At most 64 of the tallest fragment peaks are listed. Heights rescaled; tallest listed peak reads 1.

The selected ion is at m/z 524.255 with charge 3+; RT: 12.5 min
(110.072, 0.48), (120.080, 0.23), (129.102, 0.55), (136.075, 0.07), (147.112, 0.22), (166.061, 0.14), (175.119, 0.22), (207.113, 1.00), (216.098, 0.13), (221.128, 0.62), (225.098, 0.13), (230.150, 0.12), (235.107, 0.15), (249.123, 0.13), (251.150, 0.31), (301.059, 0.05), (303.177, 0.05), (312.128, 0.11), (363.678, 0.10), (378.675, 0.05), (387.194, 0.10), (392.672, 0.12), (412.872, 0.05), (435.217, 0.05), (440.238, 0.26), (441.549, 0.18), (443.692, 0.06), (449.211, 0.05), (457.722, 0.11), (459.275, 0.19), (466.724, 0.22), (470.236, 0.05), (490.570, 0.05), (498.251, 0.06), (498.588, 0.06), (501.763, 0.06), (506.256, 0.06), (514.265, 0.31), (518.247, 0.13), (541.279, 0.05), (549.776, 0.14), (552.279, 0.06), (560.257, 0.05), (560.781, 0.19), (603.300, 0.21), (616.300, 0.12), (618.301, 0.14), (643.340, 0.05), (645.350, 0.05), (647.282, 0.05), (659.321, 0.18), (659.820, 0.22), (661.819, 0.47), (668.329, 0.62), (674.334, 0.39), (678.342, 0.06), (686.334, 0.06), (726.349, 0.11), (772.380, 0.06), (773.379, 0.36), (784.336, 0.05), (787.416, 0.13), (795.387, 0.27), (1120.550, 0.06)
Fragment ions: 175.119 = y1, 303.177 = y2, 440.238 = y3, 603.300 = y4, 674.334 = y5, 787.416 = y6, 506.256 = y8 2+, 549.776 = y9 2+, 618.301 = y10 2+, 661.819 = y11 2+, 441.549 = y11 3+, 490.570 = y12 3+, 249.123 = b2, 647.282 = b6, 784.336 = b7, 392.672 = b7 2+, 449.211 = b8 2+, 726.349 = y12-H2O 2+, 221.128 = a2, 518.247 = precursor-H2O 3+, 312.128 = internal SHS, 110.072 = imm. H, 120.080 = imm. F, 136.075 = imm. Y
Proposed sequence: TFSHSSHLAYHQR (99%)
Calculated mass: 1569.7437 Da; Bond coverage: 12 of 12; From protein: Zinc finger protein 445 (ZNF445, P59923); Neutral mass: 1569.743 Da

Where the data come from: Sample source (organism): Homo sapiens. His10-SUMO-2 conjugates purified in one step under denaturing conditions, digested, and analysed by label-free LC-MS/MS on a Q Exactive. Sample details: strain: U2OS; treatment: hydroxyurea; time: 24 h; extract: His10-SUMO-2 conjugate purification (denaturing). Proteolytic enzyme: trypsin. The fragments were produced by HCD.